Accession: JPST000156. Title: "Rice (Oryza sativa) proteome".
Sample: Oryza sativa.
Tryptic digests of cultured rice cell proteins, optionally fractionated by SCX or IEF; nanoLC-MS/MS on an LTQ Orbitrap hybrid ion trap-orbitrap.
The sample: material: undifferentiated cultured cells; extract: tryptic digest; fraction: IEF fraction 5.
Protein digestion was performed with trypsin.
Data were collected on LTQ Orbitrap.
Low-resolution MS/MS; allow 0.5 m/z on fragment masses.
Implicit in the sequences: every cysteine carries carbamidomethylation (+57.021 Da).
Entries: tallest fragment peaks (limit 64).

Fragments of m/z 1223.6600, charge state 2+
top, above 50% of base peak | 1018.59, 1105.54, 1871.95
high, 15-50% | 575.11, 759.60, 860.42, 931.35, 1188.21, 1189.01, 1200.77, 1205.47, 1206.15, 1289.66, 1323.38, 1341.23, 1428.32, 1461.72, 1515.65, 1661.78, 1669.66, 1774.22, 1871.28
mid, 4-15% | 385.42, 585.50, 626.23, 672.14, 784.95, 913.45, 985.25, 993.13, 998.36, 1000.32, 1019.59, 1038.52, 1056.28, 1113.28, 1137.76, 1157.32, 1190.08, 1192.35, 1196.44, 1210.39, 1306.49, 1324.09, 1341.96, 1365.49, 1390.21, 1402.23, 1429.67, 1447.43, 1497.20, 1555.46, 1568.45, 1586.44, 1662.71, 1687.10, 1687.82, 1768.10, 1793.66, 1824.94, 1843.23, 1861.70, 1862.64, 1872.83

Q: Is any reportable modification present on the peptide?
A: No modification to report.

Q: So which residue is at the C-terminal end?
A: R = arginine.

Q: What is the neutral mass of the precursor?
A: 2445.305 Da; that is (m/z − 1.00728) times 2.

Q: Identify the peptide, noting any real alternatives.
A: GLCLMPISLATAISSATSSSLLPR - confident, 99%

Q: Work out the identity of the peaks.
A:
385.42 y3+
585.50 y5+
860.42 y8+
931.35 y9+
1018.59 y10+
1105.54 y11+
1289.66 y13+
1461.72 y15+
1661.78 y17+
1871.95 y19+
575.11 b5+
672.14 b6+
985.25 b9+
1056.28 b10+
1157.32 b11+
1515.65 b15+
1687.82 b17+
1861.70 b19+
913.45 y9-H2O+
993.13 y20-H2O++
1038.52 b10-H2O+
1669.66 b17-H2O+
1019.59 y10+ isotope
1662.71 y17+ isotope
1862.64 b19+ isotope
1872.83 y19+ isotope

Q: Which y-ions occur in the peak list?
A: y3, y5, y8, y9, y10, y11, y13, y15, y17 and y19.

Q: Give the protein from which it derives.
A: Basic helix-loop-helix (BHLH)-like (OJ1004_E04.3, Q6K8Y4), residues 374 to 397; number of other genes with the same peptide: 2.

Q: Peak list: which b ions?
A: b5, b6, b9, b10, b11, b15, b17 and b19.